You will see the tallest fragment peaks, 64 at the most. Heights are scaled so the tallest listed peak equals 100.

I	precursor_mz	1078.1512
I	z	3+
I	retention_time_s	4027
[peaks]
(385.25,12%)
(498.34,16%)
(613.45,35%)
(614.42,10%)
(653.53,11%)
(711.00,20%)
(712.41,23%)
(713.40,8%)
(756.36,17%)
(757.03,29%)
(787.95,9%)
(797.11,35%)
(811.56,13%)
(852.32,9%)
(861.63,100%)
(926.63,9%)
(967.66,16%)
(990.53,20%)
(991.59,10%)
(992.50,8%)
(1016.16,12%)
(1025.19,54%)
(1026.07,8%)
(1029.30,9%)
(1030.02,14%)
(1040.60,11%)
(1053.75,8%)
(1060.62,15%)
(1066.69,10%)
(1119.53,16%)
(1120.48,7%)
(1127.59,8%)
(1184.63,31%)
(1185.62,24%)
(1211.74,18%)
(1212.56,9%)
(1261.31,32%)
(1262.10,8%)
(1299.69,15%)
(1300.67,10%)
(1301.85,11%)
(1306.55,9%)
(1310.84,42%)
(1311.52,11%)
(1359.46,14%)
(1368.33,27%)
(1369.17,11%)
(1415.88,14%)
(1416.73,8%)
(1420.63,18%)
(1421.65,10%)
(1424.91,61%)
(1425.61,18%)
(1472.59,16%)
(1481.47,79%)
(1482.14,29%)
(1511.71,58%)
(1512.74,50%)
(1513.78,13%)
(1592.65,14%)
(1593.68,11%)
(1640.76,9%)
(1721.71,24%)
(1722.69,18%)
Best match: (+304.21)-HSTSGTDEGEDGDEPDDGSNDVVDLLPR
Assignment confidence: 99%
Other possibilities: nothing close
Molecular formula: C124[13C]7H203N35[15N]2O58 | Theoretical neutral mass: 3231.4248 Da | Error: +2.1 ppm | Share of listed intensity explained: 80% | Backbone bonds with an ion: 18 of 27 | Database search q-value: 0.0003 | Taxon: Homo sapiens | Measured neutral mass: 3231.432 Da
Assignments:
385.25	y3
498.34	y4
613.45	y5
614.42	y5 13C
653.53	b10 2+
711.00	b11 2+
712.41	y6
713.40	y6 13C
756.36	y14 2+ or b5-H2O
797.11	b13 2+
811.56	y7
852.32	b14-H2O 2+
861.63	b14 2+
926.63	y8
967.66	b16 2+
990.53	b7
991.59	b7 13C
1025.19	b17 2+
1029.30	y19 2+
1040.60	y9
1053.75	b18 2+
1119.53	b8
1120.48	b8 13C
1127.59	y10
1184.63	y11
1185.62	y11 13C
1211.74	b21 2+
1261.31	b22 2+
1299.69	y12
1300.67	y12 13C
1310.84	b23 2+
1368.33	b24 2+
1420.63	b11
1421.65	b11 13C
1424.91	b25 2+
1472.59	b26-NH3 2+ or b26-H2O 2+
1481.47	b26 2+
1511.71	y14
1512.74	y14 13C
1592.65	b13
1593.68	b13 13C
1640.76	y15
1721.71	b14
1722.69	b14 13C

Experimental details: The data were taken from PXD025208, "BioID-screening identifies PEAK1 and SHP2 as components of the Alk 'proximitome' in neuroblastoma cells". Sample: Homo sapiens. Sample details: strain: neuroblastoma cell line expressing inducible ALK-BirA*; material: cells; extract: streptavidin pull-down of biotinylated proteins. Proteins were digested with trypsin. Fragmentation by CID; spectra measured on Orbitrap Fusion Lumos. Fragment tolerance: 0.5 m/z.